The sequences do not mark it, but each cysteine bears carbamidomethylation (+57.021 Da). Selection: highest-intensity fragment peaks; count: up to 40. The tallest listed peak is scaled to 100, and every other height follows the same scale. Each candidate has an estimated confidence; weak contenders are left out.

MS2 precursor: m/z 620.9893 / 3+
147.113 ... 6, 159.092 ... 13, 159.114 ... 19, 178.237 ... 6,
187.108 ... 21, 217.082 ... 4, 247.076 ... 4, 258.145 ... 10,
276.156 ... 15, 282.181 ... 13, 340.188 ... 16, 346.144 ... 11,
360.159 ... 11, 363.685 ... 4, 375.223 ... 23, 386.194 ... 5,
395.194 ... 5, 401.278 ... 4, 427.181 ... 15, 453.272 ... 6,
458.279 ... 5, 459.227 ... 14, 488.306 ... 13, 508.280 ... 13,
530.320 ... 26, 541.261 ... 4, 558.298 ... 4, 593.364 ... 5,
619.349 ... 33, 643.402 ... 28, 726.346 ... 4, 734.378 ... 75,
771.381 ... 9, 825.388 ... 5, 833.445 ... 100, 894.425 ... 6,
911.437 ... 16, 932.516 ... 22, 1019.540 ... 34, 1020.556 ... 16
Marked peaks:
147.113: y1 +K
276.156: y2 +E
375.223: y3 +V
488.306: y4 +L
619.349: y5 +M
734.378: y6 +D
833.445: y7 +V
932.516: y8 +V
1019.540: y9 +S
187.108: b2 +VS
771.381: b7
258.145: y2-H2O
282.181: b3-H2O
825.388: b8-NH3
911.437: b9-H2O
159.114: a2
247.076: internal DM
346.144: internal VDM
360.159: internal DML
459.227: internal VDML
159.092: W immonium
Shortlist:
* VSLWNNGASVVDMLVEK: 99%
Modified residues: none; Elemental formula: C82H133N21O26S; Calculated mass: 1859.9451 Da; Precursor mass error: +0.5 ppm; Share of listed intensity explained: 73%; Cleavages seen: 11 of 16; Source protein: Maternal protein tudor-like isoform X1 (LOC113498000, A0A7E5VZE7); Position in protein: 1211-1227; Protein's organism: Trichoplusia ni

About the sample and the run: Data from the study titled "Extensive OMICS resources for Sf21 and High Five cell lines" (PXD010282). The study's record names Spodoptera frugiperda and Trichoplusia ni. Sample details: strain: High Five; material: cells; extract: tryptic peptides, high pH reversed-phase prefractionated; method: MaxQuant Andromeda peak list, HCD FTMS. Proteins were subjected to digestion with trypsin. Peaks come from MaxQuant's processed lists, in which most multiply charged fragments are given as 1+.